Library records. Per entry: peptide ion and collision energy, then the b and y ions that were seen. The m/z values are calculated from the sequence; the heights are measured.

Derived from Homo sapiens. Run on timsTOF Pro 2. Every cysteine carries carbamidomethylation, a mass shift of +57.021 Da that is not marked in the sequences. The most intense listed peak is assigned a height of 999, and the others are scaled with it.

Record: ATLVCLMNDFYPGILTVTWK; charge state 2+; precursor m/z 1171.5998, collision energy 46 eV
333.192 598 y2
385.245 554 b4
434.240 627 y3
545.275 561 b5
634.356 999 y5
658.359 627 b6
747.440 554 y6
789.400 357 b7
903.443 561 b8
1014.598 430 y9
1018.470 460 b9
1165.538 445 b10
1177.662 182 y10
1324.730 518 y11
1328.601 80 b11
1439.757 678 y12
1684.840 350 y14

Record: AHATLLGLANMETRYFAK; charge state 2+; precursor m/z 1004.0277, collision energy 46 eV
494.272 999 b5
607.356 477 b6
664.378 833 b7
777.462 340 b8
1093.582 659 b11
1159.556 280 y9
1230.594 356 y10

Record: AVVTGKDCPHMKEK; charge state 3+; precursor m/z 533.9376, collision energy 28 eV
270.181 145 b3
404.250 397 y3
522.734 347 y8²⁺
535.291 298 y4
615.292 999 y10²⁺
665.816 684 y11²⁺
672.350 124 y5
715.350 648 y12²⁺
727.350 35 b13²⁺
764.884 425 y13²⁺
769.403 216 y6
929.433 198 y7
1044.460 170 y8
1172.555 32 y9
1196.555 273 b11

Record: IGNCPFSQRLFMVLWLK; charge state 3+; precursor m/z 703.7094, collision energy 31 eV
285.156 452 b3
445.186 301 b4
446.276 120 y3
542.239 253 b5
559.360 195 y4
587.295 329 b10²⁺
603.365 209 y9²⁺
660.830 291 b11²⁺
667.394 215 y10²⁺
689.308 270 b6
710.910 304 y11²⁺
775.884 236 b13²⁺
784.445 387 y12²⁺
789.469 298 y6
832.971 876 y13²⁺
912.986 434 y14²⁺
925.466 356 b15²⁺
970.008 222 y15²⁺
998.518 999 y16²⁺
1049.622 147 y8